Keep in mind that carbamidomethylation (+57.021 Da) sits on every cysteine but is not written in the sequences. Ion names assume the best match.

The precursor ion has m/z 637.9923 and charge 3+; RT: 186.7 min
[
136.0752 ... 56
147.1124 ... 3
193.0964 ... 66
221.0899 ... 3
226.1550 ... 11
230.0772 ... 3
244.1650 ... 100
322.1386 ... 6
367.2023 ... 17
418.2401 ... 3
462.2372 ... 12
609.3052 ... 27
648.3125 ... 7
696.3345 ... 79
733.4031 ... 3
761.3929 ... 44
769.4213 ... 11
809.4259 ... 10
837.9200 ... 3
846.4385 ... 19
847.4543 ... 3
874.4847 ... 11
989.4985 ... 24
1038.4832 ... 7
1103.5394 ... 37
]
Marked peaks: y1 147.1124, y2 244.1650, y4 462.2372, y5 609.3052, y6 696.3345, y7 809.4259, y9 1038.4832, y15²⁺ 846.4385, b2 221.0899, b6 648.3125, b7 761.3929, b8 874.4847, b9 989.4985, b10 1103.5394, y2-H2O 226.1550, y15-NH3²⁺ 837.9200, a2 193.0964, DN internal 230.0772, SFS internal 322.1386, imm. Y 136.0752
Putative peptide: GYGDRVLIDNLSFSMPK
Match probability: 80%
Also possible: GYGDRVLIDNLSFAM[Oxidation]PK (confidence 10%)
More than one sequence is compatible with the scan.
Measured neutral mass: 1910.955 Da

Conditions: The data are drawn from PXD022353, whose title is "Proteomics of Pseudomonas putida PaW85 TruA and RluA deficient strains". The sample was taken from Pseudomonas putida KT2440. Sample conditions: strain: PaW85 (KT2440 isogenic); material: whole cells; genotype: rluA deletion; medium: M9 glucose + casamino acids; time: mid-log phase. The digest was prepared with trypsin. The mass spectrometer used for acquisition was LTQ Orbitrap XL.